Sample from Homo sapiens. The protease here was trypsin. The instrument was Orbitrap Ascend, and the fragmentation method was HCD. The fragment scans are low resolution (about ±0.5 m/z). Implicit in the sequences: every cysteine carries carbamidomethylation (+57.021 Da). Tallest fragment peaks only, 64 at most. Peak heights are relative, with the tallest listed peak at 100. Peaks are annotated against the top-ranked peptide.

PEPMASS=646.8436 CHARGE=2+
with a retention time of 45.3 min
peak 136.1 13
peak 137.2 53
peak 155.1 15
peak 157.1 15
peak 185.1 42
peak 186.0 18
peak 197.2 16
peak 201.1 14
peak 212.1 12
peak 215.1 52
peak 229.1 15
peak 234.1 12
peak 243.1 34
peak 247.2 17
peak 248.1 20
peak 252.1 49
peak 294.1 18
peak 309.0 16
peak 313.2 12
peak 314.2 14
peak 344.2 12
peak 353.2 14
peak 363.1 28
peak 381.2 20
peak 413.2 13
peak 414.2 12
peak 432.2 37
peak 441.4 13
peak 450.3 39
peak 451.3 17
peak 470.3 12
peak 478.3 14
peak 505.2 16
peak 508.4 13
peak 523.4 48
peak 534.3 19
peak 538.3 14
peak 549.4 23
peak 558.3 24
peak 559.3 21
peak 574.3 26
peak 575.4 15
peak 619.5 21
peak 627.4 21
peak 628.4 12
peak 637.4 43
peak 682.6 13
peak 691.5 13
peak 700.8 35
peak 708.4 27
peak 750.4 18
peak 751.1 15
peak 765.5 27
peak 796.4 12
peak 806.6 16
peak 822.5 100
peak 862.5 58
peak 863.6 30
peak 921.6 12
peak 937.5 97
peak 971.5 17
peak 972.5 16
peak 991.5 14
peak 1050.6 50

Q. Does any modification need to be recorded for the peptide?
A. Yes, namely a heavy SILAC label on R12.

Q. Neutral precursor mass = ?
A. Result 1291.673 Da; calc: (m/z − 1.00728) × 2.

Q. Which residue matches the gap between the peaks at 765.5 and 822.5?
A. The gap equals 57.0 and corresponds to glycine (G), which has a residue mass of 57.0.

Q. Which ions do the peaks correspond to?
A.
- y1, 185.1
- y2, 313.2
- y4, 523.4
- y5, 637.4
- y6, 708.4
- y7, 765.5
- y8, 822.5
- y9, 937.5
- y10, 1050.6
- b2, 243.1
- a2, 215.1

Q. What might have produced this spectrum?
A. ELLDGGANPLQR[Label:13C(6)15N(4)]
Confidence: 0.99
Not ruled out: none found

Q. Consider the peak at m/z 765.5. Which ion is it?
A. Assignment for m/z 765.5: y7, i.e. the last 7 residues (GANPLQR), charge 1+.

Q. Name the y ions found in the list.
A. y1, y2, y4, y5, y6, y7, y8, y9 and y10.

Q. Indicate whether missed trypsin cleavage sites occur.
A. None.

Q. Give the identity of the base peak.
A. m/z: 822.5 | Ion: y8 | Description: the last 8 residues (GGANPLQR), charge 1+